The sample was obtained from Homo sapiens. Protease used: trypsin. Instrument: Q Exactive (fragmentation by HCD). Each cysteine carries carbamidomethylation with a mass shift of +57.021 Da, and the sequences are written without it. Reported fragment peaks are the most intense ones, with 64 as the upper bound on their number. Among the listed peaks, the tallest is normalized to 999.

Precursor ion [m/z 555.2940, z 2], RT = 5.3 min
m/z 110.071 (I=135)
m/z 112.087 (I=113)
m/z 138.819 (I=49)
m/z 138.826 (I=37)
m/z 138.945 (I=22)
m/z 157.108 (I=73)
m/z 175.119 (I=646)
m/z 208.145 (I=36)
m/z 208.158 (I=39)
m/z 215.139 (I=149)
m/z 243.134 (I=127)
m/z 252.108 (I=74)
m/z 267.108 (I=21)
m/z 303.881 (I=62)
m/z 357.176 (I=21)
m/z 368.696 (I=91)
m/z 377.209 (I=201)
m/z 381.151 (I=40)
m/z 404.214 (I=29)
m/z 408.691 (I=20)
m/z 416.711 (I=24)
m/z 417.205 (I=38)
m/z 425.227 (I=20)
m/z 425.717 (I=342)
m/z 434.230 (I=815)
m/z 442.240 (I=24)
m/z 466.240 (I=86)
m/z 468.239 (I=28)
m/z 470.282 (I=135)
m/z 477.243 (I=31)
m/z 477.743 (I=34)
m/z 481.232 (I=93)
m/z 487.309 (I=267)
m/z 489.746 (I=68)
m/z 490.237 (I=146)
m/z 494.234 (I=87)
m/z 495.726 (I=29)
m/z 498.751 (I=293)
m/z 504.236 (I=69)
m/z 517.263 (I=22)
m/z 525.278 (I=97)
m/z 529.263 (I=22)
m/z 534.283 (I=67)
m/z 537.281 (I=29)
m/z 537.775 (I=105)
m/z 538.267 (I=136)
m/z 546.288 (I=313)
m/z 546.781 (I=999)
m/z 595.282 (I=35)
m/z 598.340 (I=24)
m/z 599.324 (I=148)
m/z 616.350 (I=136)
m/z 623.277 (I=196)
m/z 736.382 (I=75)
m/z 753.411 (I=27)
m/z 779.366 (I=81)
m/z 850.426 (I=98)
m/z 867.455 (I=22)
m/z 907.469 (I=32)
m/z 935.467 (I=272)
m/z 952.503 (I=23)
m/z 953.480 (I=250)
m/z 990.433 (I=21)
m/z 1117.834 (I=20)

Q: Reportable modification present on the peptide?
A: No, there is none to report.

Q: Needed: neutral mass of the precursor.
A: 1108.573 Da, obtained as 2 × (m/z − 1.00728).

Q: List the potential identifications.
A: IENHEGVRR (99%)

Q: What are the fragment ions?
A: 546.781 parent-NH3++; 434.230 y7++; 175.119 y1; 425.717 y7-NH3++; 546.288 parent-H2O++; 498.751 y8++; 935.467 b8; 487.309 y4; 377.209 y6++; 623.277 b5; 215.139 a2; 599.324 y5-NH3; 490.237 y8-NH3++; 616.350 y5; 110.071 Imm-H; 470.282 y4-NH3; 243.134 b2; 112.087 Imm-R-NH3; 850.426 y7-NH3; 368.696 y6-NH3++; 494.234 b4; 466.240 a4; 779.366 b7; 736.382 y6-NH3; 252.108 NH internal; 157.108 y1-H2O; 489.746 y8-H2O++; 381.151 ENH internal; 595.282 a5; 907.469 a8; 468.239 b8++; 753.411 y6; 442.240 EGVR internal; 598.340 y5-H2O; 867.455 y7; 357.176 b3; 267.108 HE internal; 425.227 y7-H2O++

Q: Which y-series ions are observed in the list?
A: y1, y4, y5, y6, y7 and y8.

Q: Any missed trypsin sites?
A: Missed after R8; count 1.